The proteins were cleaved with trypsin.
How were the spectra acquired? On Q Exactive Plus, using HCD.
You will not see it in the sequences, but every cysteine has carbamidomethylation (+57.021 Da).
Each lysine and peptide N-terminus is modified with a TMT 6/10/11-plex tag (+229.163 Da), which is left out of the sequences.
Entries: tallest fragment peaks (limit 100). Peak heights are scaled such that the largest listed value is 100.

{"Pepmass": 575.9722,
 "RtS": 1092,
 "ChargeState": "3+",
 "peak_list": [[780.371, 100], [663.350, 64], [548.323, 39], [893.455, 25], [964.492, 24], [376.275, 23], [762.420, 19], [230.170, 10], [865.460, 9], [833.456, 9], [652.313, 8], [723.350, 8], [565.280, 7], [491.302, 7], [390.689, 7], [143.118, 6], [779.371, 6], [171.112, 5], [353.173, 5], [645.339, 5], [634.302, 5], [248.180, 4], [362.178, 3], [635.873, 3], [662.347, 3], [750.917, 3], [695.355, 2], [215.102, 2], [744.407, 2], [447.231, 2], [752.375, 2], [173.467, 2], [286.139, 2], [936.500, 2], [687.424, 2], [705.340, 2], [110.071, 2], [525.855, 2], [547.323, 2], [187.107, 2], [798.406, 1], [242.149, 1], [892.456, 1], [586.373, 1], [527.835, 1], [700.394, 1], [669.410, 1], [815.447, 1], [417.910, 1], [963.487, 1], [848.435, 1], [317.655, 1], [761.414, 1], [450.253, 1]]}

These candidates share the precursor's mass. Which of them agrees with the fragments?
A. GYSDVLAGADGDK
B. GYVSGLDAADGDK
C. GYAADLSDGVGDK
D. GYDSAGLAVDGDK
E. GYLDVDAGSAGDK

Final answer: D, GYDSAGLAVDGDK.

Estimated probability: 0.99
Identified fragments:
  376.275 y1
  491.302 y2
  548.323 y3
  663.350 y4
  762.420 y5
  833.456 y6
  450.253 b2
  565.280 b3
  652.313 b4
  723.350 b5
  780.371 b6
  893.455 b7
  964.492 b8
  645.339 y4-H2O
  744.407 y5-H2O
  815.447 y6-H2O
  634.302 b4-H2O
  705.340 b5-H2O
  695.355 a5
  752.375 a6
  865.460 a7
  936.500 a8
  143.118 GL-CO internal
  171.112 GL internal
  187.107 VD-CO internal
  215.102 VD internal
  242.149 AGL internal
  286.139 AVD internal
  230.170 cleaved tag